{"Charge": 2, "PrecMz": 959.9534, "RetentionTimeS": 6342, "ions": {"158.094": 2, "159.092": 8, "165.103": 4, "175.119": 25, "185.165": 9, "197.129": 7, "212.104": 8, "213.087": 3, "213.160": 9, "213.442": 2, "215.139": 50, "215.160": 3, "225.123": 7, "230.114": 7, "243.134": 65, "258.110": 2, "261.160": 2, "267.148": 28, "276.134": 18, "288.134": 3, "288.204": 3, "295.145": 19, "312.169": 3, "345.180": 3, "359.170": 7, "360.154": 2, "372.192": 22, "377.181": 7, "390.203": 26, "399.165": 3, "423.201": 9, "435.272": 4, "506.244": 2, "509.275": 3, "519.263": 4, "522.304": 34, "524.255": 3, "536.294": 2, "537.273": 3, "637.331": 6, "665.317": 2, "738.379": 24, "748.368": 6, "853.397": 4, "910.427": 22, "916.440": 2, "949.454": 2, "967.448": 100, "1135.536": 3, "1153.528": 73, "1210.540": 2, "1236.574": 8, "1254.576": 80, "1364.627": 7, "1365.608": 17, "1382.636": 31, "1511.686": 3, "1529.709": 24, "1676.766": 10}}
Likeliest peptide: EIFFQTWGGDTDSFLR
Conf.: 99%
Mods: none
Cleavages seen: 13 of 15
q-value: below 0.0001
Observed mass: 1917.892 Da
Peak assignments: 158.094 y1-NH3 | 159.092 W immonium | 175.119 y1 | 212.104 int(QT-H2O) | 215.139 a2 | 225.123 b2-H2O | 230.114 int(QT) | 243.134 b2 | 261.160 int(IF) | 267.148 int(FF-CO) | 276.134 int(FQ) | 288.134 int(TW) | 288.204 y2 | 295.145 int(FF) | 359.170 int(FQT-H2O) | 372.192 b3-H2O | 377.181 int(FQT) | 390.203 b3 | 423.201 int(FFQ) | 435.272 y3 | 509.275 a4 | 519.263 b4-H2O | 522.304 y4 | 537.273 b4 | 637.331 y5 | 738.379 y6 | 748.368 b6-H2O | 910.427 y8 | 967.448 y9 | 1153.528 y10 | 1236.574 y11-H2O | 1254.576 y11 | 1364.627 y12-H2O | 1365.608 y12-NH3 | 1382.636 y12 | 1511.686 y13-H2O | 1529.709 y13 | 1676.766 y14

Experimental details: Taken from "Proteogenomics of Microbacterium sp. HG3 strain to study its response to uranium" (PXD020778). Organism(s): Microbacterium sp. Sample details: strain: HG3. Digestion of the proteins employed trypsin. Analysis was carried out on Q Exactive HF.